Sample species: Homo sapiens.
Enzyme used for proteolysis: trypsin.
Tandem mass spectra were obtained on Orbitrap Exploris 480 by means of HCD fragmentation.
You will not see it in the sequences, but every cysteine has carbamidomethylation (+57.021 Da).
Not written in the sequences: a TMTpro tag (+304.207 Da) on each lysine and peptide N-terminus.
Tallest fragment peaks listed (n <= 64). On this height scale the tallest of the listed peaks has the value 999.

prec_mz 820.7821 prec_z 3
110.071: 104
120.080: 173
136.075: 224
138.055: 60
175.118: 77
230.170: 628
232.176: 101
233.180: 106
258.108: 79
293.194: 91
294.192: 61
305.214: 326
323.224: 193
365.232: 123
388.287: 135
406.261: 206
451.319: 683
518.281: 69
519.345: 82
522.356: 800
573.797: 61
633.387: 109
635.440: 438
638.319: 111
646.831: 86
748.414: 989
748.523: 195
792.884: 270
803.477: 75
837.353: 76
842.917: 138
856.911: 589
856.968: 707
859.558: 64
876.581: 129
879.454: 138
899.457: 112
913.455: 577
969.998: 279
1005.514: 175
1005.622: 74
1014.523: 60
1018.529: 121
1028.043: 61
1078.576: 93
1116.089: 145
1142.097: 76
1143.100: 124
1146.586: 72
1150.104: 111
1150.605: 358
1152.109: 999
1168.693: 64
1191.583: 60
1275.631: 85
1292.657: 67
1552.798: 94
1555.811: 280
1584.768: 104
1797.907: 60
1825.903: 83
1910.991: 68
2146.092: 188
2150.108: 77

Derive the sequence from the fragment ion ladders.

The precursor m/z of 820.7821 at charge 3+ translates to a neutral mass of 2459.324 Da.

We read the y series from the C-terminus, starting from water plus a proton (19.018):
y1 451.319: +432.301 = K(+304.21)
y2 522.356: +71.037 = A
y3 635.440: +113.084 = L/I
y4 748.523: +113.083 = L/I
y5 876.581: +128.058 = Q
y6 1005.622: +129.041 = E
y7 1168.693: +163.071 = Y
Remaining mass between the last y ion and MH+: 1291.64 = a gap that this step does not resolve

The b series is read from the N-terminus and starts from a proton (1.007):
b1 406.261: +405.254 = T with the terminal +304.21
b2 519.345: +113.084 = L/I
b3 633.387: +114.042 = N
b4 748.414: +115.027 = D
b5 879.454: +131.040 = M
b ion 1292.657: +413.203 = a gap that this step does not resolve
b ion 1584.768: +292.111 = a gap that may be E + Y (this step gives no order)
b ion 1825.903: +241.135 = a gap that may be L/I + Q (this step gives no order)
How far from the last b ion to MH+ minus water? 616.42 = a gap that this step does not resolve

These steps get as far as TLNDM<413.203>YEQLLAK, leaving the gaps open. Read L as L or I.

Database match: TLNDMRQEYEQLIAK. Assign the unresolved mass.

413.203 Da is RQE, whose residues add up to 413.202.
Calculated mass 2459.334 Da; observed 2459.324 Da.

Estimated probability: 0.99
Annotation: y1 451.32; y2 522.36; y3 635.44; y4 748.52; y5 876.58; y6 1005.62; y7 1168.69; y11^2+ 856.97; y14^2+ 1028.04; b1 406.26; b2 519.35; b3 633.39; b4 748.41; b5 879.45; b6^2+ 518.28; b8 1292.66; b8^2+ 646.83; b10 1584.77; b10^2+ 792.88; b11^2+ 856.91; b12 1825.90; b12^2+ 913.46; b13^2+ 970.00; b14^2+ 1005.51; y5-NH3 859.56; b6-NH3 1018.53; b7-NH3 1146.59; b7-NH3^2+ 573.80; b8-NH3 1275.63; b8-NH3^2+ 638.32; a12 1797.91; internal-QE 258.11; Imm-Y 136.08; tag ion 305.21